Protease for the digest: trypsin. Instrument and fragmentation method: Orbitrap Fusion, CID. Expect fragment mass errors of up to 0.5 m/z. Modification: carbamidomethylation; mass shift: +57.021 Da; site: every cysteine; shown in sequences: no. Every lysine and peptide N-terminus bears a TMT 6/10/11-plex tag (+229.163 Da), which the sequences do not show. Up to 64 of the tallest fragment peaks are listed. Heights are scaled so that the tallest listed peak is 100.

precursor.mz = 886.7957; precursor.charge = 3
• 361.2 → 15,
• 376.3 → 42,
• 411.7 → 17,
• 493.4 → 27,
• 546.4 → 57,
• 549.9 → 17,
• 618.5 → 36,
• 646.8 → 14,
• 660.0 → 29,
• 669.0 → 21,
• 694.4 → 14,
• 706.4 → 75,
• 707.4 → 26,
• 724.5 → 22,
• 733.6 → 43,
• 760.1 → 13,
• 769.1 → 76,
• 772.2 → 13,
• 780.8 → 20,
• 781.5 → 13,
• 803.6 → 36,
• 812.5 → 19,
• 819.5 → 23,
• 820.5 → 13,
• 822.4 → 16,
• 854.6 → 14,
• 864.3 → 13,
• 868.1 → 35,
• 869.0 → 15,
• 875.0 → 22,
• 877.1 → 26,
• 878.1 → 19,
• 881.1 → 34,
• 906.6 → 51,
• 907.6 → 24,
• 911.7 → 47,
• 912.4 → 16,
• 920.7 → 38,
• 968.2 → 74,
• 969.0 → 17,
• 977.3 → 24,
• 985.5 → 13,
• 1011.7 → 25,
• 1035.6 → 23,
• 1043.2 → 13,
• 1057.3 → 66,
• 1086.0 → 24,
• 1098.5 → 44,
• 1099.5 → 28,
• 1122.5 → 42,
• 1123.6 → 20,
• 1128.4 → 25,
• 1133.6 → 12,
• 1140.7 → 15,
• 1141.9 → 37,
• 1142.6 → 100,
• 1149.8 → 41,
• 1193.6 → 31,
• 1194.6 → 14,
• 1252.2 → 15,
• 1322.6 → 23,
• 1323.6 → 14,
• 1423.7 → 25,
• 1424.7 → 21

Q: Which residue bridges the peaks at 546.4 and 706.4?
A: The spacing comes out at 160.0. That corresponds to cysteine (C) with carbamidomethylation, residue mass 160.0.

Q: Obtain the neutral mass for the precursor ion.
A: 2657.365 Da [(m/z − 1.00728) × 3].

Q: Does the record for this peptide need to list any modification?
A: Modifications to report: none.

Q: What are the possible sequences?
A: MPHVQYIHTEASESLCGLK - 99%

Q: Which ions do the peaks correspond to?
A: 361.2: b1 | 376.3: y1 | 411.7: b5++ | 493.4: b6++ | 546.4: y3 | 549.9: b7++ | 618.5: b8++ | 660.0: b9-H2O++ | 669.0: b9++ | 694.4: b4 | 706.4: y4 | 707.4: y4 isotope | 733.6: b10++ | 760.1: b11-H2O++ | 769.1: b11++ | 780.8: y12++ | 803.6: b12-H2O++ | 812.5: b12++ | 819.5: y5 | 820.5: y5 isotope | 822.4: b5 | 868.1: b13-H2O++ | 877.1: b13++ | 881.1: p-H2O+++ | 906.6: y6 | 907.6: y6 isotope | 920.7: b14++ | 977.3: b15++ | 985.5: b6 | 1035.6: y7 | 1057.3: b16++ | 1098.5: b7 | 1099.5: b7 isotope | 1122.5: y8 | 1123.6: y8 isotope | 1140.7: y18-H2O++ | 1141.9: b18++ | 1149.8: y18++ | 1193.6: y9 | 1194.6: y9 isotope | 1322.6: y10 | 1323.6: y10 isotope | 1423.7: y11 | 1424.7: y11 isotope